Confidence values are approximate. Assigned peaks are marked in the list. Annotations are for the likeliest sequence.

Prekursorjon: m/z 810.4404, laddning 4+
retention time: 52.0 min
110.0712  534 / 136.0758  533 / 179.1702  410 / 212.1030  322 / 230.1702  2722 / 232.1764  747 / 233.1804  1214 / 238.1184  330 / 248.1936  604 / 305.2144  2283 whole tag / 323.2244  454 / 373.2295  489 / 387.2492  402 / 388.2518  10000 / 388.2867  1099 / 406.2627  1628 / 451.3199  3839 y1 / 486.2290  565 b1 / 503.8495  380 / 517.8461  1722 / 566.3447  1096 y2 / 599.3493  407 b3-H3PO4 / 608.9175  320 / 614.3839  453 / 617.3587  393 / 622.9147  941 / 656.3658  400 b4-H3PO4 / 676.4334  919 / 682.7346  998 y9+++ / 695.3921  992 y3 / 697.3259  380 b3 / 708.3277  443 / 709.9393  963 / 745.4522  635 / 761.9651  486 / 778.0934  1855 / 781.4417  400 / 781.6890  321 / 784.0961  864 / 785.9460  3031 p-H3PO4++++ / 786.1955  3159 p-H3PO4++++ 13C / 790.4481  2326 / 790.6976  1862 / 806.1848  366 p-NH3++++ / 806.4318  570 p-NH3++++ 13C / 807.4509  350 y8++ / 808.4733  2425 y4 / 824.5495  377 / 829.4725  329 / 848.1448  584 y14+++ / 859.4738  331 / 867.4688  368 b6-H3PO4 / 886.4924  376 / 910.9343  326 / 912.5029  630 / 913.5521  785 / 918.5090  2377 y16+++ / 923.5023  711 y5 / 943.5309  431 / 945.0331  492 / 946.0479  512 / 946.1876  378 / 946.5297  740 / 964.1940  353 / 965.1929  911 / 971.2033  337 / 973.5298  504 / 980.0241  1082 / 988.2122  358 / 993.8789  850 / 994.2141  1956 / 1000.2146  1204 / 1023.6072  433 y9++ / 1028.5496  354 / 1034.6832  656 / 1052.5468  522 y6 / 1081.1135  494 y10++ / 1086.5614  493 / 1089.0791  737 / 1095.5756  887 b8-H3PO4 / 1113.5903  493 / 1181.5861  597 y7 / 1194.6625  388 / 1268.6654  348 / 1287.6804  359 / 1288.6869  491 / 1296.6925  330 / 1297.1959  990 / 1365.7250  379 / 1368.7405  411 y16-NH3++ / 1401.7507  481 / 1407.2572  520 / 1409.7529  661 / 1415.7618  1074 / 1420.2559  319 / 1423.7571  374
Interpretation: (tmtpro)-T(ph)PNGPNIDK(tmtpro)K(tmtpro)EEDLEDK(tmtpro) [99%]
Modified residues: a TMTpro tag on the N-terminus, phosphorylation on T1, a TMTpro tag on K9, a TMTpro tag on K10 and a TMTpro tag on K17 | Formula: C113[13C]28H233N26[15N]8O48P | Calculated monoisotopic mass: 3237.7276 Da | Mass error: +1.5 ppm | Share of listed intensity explained: 32% | Bond coverage: 12 of 16 | Source protein: Heat shock protein 105 kDa (HSPH1, Q92598) | Location: 815-831 | Protein's organism: Homo sapiens | Order taken from the database: P2-N3, G4-I7

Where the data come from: The sample material stems from Homo sapiens. Experimental condition: strain: HEC-50B; material: cells; time: 12 days culture; extract: phosphopeptides (Fe-NTA enrichment); mixed conditions: wild type and MAPK14 knockout, 2D monolayer and 3D spheroid; fraction: 4. Peptides were generated by digestion with trypsin. Fragmentation was carried out by HCD, with Orbitrap Exploris 480 as the instrument.